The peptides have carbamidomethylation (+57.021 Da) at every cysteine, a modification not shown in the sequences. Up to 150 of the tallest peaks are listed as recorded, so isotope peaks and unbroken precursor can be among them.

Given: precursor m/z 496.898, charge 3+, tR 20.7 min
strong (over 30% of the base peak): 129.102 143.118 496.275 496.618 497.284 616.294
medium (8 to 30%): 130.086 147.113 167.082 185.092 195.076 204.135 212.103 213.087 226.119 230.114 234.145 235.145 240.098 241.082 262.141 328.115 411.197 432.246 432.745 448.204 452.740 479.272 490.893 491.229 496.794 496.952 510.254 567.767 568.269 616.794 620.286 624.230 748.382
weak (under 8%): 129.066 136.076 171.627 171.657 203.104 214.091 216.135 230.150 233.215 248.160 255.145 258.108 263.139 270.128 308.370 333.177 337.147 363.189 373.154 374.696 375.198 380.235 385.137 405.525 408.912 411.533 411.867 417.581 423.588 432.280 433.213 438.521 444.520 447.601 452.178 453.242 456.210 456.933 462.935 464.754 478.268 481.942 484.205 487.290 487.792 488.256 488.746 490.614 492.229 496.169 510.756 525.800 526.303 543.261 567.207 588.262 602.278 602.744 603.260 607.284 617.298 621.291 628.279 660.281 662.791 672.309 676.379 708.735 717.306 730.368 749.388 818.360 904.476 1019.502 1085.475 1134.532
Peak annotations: 147.113 [y1+] | 262.141 [y2+] | 363.189 [y3+] | 620.286 [y5+] | 748.382 [y6+] | 374.696 [y6++] | 904.476 [y8+] | 452.740 [y8++] | 1019.502 [y9+] | 510.254 [y9++] | 1134.532 [y10+] | 567.767 [y10++] | 616.294 [y11++] | 411.197 [y11+++] | 258.108 [b2+] | 129.102 [y1-H2O+] | 130.086 [y1-NH3+] | 602.278 [y5-H2O+] | 603.260 [y5-NH3+] | 730.368 [y6-H2O+] | 607.284 [y11-H2O++] | 672.309 [y12-NH3++] | 240.098 [b2-H2O+] | 241.082 [b2-NH3+] | 337.147 [b3-H2O+] | 452.178 [b4-H2O+] | 567.207 [b5-H2O+] | 624.230 [b6-H2O+] | 662.791 [b12-H2O++] | 230.114 [a2+] | 490.893 [prec-H2O+++] | 328.115 [int PDD] | 385.137 [int PDDG] | 484.205 [int PDDGV] | 375.198 [y6++ 13C] | 411.533 [y11+++ 13C] | 411.867 [y11+++ 13C2] | 453.242 [y8++ 13C] | 491.229 [prec-H2O+++ 13C] | 510.756 [y9++ 13C] | 568.269 [y10++ 13C] | 616.794 [y11++ 13C] | 617.298 [y11++ 13C2] | 621.291 [y5+ 13C] | 749.388 [y6+ 13C]
Ranking:
* QEPDDGVKQETDK [99%]
Modifications: none
Molecular formula: C60H97N17O27
Theoretical neutral mass: 1487.6740 Da
Matched intensity: 42%
Bond coverage: 9 of 12
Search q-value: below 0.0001

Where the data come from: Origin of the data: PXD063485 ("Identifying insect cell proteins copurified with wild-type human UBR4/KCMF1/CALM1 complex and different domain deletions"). organism=Trichoplusia ni. Sample details: strain: High Five cells; material: purified recombinant human UBR4/KCMF1/CALM1 complex with copurified insect proteins; extract: HisTrap affinity and size-exclusion purification. The digestion used trypsin. The instrument was Orbitrap Exploris 480, and the fragmentation method was HCD.